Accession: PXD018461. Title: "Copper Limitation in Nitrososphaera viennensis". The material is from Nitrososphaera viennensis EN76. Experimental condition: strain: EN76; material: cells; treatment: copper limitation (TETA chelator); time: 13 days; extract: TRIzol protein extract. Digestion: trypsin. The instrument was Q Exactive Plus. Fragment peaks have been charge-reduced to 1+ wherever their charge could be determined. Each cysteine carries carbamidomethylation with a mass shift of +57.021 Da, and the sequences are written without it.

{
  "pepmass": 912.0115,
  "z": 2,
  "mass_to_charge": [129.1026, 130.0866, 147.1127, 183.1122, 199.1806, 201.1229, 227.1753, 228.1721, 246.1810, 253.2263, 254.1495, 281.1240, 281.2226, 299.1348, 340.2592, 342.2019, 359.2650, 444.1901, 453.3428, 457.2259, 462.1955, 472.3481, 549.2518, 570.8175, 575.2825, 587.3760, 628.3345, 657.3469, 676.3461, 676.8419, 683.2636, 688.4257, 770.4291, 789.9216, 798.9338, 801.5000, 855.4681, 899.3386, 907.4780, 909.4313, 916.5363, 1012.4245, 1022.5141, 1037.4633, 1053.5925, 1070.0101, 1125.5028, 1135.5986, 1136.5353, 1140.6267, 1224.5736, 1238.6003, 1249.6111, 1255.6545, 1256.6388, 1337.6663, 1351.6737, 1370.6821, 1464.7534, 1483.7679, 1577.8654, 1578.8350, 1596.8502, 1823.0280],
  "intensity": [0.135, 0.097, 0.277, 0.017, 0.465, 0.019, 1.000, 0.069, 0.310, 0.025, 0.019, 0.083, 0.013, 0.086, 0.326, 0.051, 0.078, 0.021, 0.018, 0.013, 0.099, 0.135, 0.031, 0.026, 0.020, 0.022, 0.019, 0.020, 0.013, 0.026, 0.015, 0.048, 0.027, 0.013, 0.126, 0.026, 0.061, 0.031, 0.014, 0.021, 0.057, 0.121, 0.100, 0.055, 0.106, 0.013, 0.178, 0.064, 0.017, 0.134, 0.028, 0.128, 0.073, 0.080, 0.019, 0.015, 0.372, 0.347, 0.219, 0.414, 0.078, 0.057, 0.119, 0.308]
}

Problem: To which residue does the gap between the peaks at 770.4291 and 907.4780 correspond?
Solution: It works out to 137.0489, which fits histidine (H) (residue mass 137.0589).

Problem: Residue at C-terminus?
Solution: Lysine (K).

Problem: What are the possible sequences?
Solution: ILIIDDSHDITDLLVK, probability 0.99

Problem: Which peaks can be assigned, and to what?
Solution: 129.10 = y1-H2O | 130.09 = y1-NH3 | 147.11 = y1 | 199.18 = a2 | 227.18 = b2 | 228.17 = y2-H2O | 246.18 = y2 | 340.26 = b3 | 342.20 = int. IID | 359.27 = y3 | 453.34 = b4 | 457.23 = int. IIDD | 472.35 = y4 | 570.82 = y10++ | 587.38 = y5 | 628.33 = y11++ | 676.35 = b12++ | 676.84 = y12-H2O++ | 688.43 = y6 | 770.43 = b7 | 789.92 = y14-H2O++ | 798.93 = y14++ | 801.50 = y7 | 855.47 = y15++ | 907.48 = b8 | 916.54 = y8 | 1022.51 = b9 | 1053.59 = y9 | 1135.60 = b10 | 1140.63 = y10 | 1255.65 = y11 | 1351.67 = b12 | 1370.68 = y12 | 1464.75 = b13 | 1483.77 = y13 | 1578.84 = y14-H2O | 1596.85 = y14

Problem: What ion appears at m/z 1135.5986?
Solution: m/z 1135.5986, ion b10, the first 10 residues (ILIIDDSHDI), charge 1+.

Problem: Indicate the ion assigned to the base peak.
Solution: Peak m/z 227.1753 -> b2: the first 2 residues (IL), charge 1+.